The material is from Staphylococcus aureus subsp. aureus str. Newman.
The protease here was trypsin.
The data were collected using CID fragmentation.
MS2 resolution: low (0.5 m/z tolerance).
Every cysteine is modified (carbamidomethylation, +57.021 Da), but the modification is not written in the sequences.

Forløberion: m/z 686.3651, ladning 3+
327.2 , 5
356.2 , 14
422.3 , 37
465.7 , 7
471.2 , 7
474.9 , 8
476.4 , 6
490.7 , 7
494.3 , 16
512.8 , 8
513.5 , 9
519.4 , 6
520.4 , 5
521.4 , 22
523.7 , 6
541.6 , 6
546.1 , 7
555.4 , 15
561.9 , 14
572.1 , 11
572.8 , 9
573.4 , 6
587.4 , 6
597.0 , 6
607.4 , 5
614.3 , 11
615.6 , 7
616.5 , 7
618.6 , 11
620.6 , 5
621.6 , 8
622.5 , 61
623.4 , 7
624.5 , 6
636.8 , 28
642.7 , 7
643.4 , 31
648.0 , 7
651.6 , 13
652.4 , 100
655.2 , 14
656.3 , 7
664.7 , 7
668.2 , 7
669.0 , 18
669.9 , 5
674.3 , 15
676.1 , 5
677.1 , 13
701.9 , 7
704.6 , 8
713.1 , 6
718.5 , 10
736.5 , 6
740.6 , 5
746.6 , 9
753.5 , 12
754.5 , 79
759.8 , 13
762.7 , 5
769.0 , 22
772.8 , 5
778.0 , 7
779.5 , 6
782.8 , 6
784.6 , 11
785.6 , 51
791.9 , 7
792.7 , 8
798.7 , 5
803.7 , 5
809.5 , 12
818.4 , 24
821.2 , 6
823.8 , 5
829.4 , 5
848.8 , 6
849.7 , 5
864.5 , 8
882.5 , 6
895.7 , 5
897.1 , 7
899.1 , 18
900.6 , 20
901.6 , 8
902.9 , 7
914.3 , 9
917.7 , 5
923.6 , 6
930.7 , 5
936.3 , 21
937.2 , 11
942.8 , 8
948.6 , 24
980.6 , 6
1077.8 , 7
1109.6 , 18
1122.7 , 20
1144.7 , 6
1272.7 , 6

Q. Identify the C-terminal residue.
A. The residue is lysine (K).

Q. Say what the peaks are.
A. 422.3 is y4, 521.4 is y5, 622.5 is y6, 785.6 is y7, 948.6 is y8, 474.9 is y8++, 1077.8 is y9, 652.4 is y11++, 701.9 is y12++, 899.1 is y15++, 754.5 is b6, 980.6 is b8, 1109.6 is b9, 555.4 is b9++, 1272.7 is b10, 636.8 is b10++, 718.5 is b11++, 769.0 is b12++, 818.4 is b13++, 923.6 is b15++, 643.4 is y11-H2O++, 736.5 is b6-H2O, 809.5 is b13-H2O++, 623.4 is y6 iso1

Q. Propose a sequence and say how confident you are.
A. FLK[+8.0142]EEVPEEYYTVPLGK[+8.0142] 0.99

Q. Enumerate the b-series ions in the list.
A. b6, b8, b9, b10, b11, b12, b13 and b15.

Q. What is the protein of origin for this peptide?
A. Pyruvate dehydrogenase E1 component subunit beta (NWMN_1422, A0A0H3KGN6), residues 179 to 195.

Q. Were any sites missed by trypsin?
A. The peptide contains none.

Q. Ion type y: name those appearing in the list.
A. y4, y5, y6, y7, y8, y9, y11, y12 and y15.